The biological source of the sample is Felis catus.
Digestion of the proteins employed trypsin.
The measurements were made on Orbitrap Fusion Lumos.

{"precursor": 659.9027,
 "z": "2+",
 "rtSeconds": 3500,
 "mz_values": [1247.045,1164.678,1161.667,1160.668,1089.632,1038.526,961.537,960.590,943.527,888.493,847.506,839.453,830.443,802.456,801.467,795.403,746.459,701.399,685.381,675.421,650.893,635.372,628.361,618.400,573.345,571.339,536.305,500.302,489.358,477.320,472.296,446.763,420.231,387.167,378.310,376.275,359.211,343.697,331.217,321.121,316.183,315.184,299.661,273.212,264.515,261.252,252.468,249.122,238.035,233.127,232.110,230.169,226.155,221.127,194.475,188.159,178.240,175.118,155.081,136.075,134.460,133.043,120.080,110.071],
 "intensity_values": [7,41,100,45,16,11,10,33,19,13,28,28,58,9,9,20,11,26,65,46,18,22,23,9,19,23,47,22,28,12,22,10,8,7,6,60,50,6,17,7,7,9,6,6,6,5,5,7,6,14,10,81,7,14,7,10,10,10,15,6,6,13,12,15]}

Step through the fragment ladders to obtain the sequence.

Precursor (2+) at m/z 659.9027: neutral mass 1317.791 Da.

y-ion ladder, read starting at the C-terminus, from H2O plus a proton (19.018):
y1 376.275: +357.257 = K(+229.16)
y2 489.358: +113.083 = L/I
y3 618.400: +129.042 = E
y4 746.459: +128.059 = Q
y5 847.506: +101.047 = T
y6 960.590: +113.084 = L/I
Last y ion to whole peptide (MH+): 358.21 = E with the terminal +229.16

The b-ion series, read from the N-terminus, with a start of 1.007 (one proton):
b1 359.211: +358.204 = E with the terminal +229.16
b2 472.296: +113.085 = L/I
b3 573.345: +101.049 = T
b4 701.399: +128.054 = Q
b5 830.443: +129.044 = E
b6 943.527: +113.084 = L/I
Subtract the last b ion from the whole peptide (MH+, less water): 357.26 = K(+229.16)

Calculated mass 1317.791 Da; matched peptide [+229.1629]-ELTQELK[+229.1629]. The steps do not tell L from I, so the letters chosen there are not shown by the ladders.

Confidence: 99%
Ion assignments: cleaved tag at 230.169; a1 at 331.217; b1 at 359.211; y1 at 376.275; b2 at 472.296; y2 at 489.358; b3 at 573.345; y3 at 618.400; precursor-H2O^2 at 650.893; b4 at 701.399; y4 at 746.459; b5 at 830.443; y5 at 847.506; b6 at 943.527; y6 at 960.590
Likely also present: [+229.1629]-AGAAAGGPGVSGVC[+57.0215]VC[+57.0215]K[+229.1629]/3 at m/z 659.35, with b4 at 500.302; y2 at 536.305; b5 at 571.339; b6 at 628.361; y3 at 635.372; b7 at 685.381; y4 at 795.403; b9 at 839.453; y7 at 1038.526